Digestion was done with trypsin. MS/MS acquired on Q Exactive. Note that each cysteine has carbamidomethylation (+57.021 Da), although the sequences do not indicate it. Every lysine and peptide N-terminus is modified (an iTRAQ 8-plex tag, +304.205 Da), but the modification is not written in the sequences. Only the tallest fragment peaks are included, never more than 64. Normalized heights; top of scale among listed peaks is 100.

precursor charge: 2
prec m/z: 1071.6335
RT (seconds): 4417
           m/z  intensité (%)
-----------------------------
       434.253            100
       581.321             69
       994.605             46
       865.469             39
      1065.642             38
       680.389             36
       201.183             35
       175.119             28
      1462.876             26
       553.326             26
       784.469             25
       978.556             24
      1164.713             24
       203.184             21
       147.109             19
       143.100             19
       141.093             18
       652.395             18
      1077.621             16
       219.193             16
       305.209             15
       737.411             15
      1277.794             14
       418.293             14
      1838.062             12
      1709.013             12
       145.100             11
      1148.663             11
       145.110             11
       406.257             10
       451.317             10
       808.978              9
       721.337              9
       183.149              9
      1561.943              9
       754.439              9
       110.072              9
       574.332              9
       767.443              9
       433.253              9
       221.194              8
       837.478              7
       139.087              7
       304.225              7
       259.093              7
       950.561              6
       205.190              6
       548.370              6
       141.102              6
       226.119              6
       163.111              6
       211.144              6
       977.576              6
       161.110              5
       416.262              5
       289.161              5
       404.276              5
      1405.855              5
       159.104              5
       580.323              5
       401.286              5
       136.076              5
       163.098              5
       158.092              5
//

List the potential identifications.
1) EFVGQLVAPLPLGTGALR (confident)

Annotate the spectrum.
y1-NH3: 158.092
y1: 175.119
int. PL-CO: 183.149
int. PL: 211.144
a1: 406.257
y4: 416.262
b1: 434.253
a2: 553.326
y6: 574.332
b2: 581.321
a3: 652.395
b3: 680.389
b4: 737.411
y8-NH3: 767.443
y8: 784.469
a5: 837.478
b5: 865.469
a6: 950.561
y10-NH3: 977.576
b6: 978.556
y10: 994.605
y11: 1065.642
b7: 1077.621
b8: 1148.663
y12: 1164.713
y13: 1277.794
y14: 1405.855
y15: 1462.876
y16: 1561.943
y17: 1709.013

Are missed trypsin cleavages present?
Count: 0.

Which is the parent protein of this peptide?
von Willebrand factor A domain-containing protein 1 (VWA1, Q6PCB0), residues 55 to 72.

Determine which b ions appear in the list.
b1, b2, b3, b4, b5, b6, b7 and b8.